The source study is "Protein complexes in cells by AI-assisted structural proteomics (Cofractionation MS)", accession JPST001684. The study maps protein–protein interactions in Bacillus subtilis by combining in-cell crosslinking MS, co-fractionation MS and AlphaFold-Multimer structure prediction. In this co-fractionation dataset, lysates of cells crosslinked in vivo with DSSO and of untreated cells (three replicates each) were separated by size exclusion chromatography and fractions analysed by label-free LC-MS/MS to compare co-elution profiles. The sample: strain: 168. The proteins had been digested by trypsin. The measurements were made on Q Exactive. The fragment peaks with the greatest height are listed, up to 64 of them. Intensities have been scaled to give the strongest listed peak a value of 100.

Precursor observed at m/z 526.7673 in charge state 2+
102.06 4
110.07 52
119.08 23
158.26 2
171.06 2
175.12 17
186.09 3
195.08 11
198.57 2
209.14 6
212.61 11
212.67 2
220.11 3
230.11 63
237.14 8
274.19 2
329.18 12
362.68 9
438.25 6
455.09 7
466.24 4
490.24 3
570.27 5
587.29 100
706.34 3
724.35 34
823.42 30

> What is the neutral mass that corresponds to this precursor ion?
1051.520 Da, which is the difference m/z − 1.00728 multiplied by 2.

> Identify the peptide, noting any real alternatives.
TQVHPWER
Confidence in the match: 99%

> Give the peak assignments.
* 102.06 = imm. E
* 110.07 = imm. H
* 175.12 = y1
* 209.14 = int(VH-CO)
* 230.11 = b2
* 237.14 = int(VH)
* 329.18 = b3
* 362.68 = y5²⁺
* 438.25 = a4
* 466.24 = b4
* 490.24 = y3
* 570.27 = y4-NH3
* 587.29 = y4
* 706.34 = y5-H2O
* 724.35 = y5
* 823.42 = y6

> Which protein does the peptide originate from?
Glutamine synthetase (glnA, P12425), residues 430 to 437.